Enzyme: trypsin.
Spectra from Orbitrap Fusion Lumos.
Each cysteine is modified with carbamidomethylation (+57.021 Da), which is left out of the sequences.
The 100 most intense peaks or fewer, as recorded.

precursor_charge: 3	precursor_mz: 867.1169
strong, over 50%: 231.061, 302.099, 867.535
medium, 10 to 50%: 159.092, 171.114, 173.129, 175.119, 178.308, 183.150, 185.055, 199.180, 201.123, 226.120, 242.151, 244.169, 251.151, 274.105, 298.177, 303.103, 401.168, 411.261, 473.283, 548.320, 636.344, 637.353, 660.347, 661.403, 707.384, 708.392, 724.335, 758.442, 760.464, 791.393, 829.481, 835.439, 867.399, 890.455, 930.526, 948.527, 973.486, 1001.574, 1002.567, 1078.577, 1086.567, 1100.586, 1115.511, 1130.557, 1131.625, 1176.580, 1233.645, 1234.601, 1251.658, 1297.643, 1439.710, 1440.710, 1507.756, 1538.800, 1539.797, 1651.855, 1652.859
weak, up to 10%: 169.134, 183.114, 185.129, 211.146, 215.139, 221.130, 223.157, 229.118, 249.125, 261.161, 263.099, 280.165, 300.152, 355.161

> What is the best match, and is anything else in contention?
DDAVPSLIHLVSTSSELQAYAVQR [99%]

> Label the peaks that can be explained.
302.10 [b3]; 231.06 [b2]; 835.44 [y7]; 175.12 [y1]; 1439.71 [y13]; 707.38 [y6]; 1538.80 [y14]; 242.15 [internal LQ]; 1440.71 [y13 M+1]; 636.34 [y5]; 661.40 [internal PSLIHL]; 548.32 [internal PSLIH]; 948.53 [y8]; 274.11 [a3]; 1539.80 [y14 M+1]; 1652.86 [y15 M+1]; 201.12 [internal SL]; 473.28 [y4]; 298.18 [internal PSL]; 171.11 [internal AV]; 251.15 [internal IH]; 1234.60 [y11-17]; 1651.86 [y15]; 303.10 [b3 M+1]; 401.17 [b4]; 637.35 [y5 M+1]; 973.49 [b19-18^2]; 708.39 [y6 M+1]; 411.26 [internal PSLI]; 173.13 [internal SL-28]; 223.16 [internal IH-28]; 183.11 [internal SL-18]; 280.17 [internal PSL-18]

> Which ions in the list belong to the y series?
y1, y4, y5, y6, y7, y8, y13, y14 and y15.

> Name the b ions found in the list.
b2, b3 and b4.

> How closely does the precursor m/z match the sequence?
The error is 0.0 ppm relative to the theoretical m/z of 867.1169.